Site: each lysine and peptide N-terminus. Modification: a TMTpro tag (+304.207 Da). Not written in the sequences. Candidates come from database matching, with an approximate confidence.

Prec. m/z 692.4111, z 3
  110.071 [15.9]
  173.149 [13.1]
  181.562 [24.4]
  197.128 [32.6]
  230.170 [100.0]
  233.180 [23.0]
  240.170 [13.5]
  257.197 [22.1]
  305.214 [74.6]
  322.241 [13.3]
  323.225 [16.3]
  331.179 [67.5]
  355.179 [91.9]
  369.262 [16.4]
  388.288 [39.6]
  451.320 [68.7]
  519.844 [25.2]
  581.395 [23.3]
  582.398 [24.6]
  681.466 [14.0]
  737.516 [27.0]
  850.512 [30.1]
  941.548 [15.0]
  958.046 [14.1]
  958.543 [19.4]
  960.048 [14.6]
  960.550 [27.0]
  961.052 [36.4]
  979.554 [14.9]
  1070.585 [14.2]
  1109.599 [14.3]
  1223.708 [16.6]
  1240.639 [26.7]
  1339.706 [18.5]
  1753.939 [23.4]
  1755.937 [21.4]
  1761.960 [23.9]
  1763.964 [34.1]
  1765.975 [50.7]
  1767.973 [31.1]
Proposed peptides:
1) KVMEHVYEK [probable]
Modified residues: only the fixed ones
Share of listed intensity explained: 18%
Backbone bonds with an ion: 3 of 8
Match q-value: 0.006
Order not shown by the fragments: V2-E4, H5-E8
Assigned peaks:
451.320,y1 +K
979.554,y5
737.516,b1 +K
369.262,b1 2+
110.071,immonium H
305.214,intact tag

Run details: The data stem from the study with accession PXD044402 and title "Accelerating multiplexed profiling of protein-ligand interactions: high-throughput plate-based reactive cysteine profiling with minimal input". Taxonomy: Homo sapiens. The sample: strain: HEK293T; material: cell lysate; extract: DBIA-labelled cysteine peptides, streptavidin enrichment. The peptides come from proteins digested with trypsin. Data were collected with HCD fragmentation on Orbitrap Eclipse.